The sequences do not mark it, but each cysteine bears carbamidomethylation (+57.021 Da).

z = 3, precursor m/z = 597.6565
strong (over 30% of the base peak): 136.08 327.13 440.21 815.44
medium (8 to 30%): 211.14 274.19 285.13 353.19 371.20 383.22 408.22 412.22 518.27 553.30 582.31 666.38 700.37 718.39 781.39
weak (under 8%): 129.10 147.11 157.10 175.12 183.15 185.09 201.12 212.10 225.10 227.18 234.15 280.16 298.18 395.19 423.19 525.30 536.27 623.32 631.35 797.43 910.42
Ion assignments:
- y1+ +K, 147.11
- y2+ +S, 234.15
- y3+ +H, 371.20
- y4+ +F, 518.27
- y5+ +L, 631.35
- y6+ +S, 718.39
- y7+ +P, 815.44
- y7++, 408.22
- b2+ +PN, 212.10
- b3+ +D, 327.13
- b4+ +I, 440.21
- b5+ +I, 553.30
- b6+ +I, 666.38
- y1-H2O+, 129.10
- y3-H2O+, 353.19
- y6-H2O+, 700.37
- y7-H2O+, 797.43
- b4-NH3+, 423.19
- b5-NH3+, 536.27
- a4+, 412.22
- a5+, 525.30
- int(PS-CO), 157.10
- int(PS), 185.09
- int(SL), 201.12
- int(HS), 225.10
- int(II), 227.18
- int(PSL-H2O), 280.16
- int(FH), 285.13
- int(PSL), 298.18
- immonium Y, 136.08
Suggested sequence: PNDIIIFYPSLFHSK
Certainty: 0.99
Other possibilities: none
Molecular formula: C87H127N19O22; Precursor error: +4.1 ppm; Matched intensity: 84%; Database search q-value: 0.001; Organism: Caenorhabditis elegans; Order not fixed by the main ion series: P1-N2, F7-Y8

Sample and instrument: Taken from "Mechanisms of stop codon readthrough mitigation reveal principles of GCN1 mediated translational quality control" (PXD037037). Species in the dataset: Caenorhabditis elegans and Homo sapiens. Protease: trypsin. Instrument used: Q Exactive HF. Fragmentation used: HCD.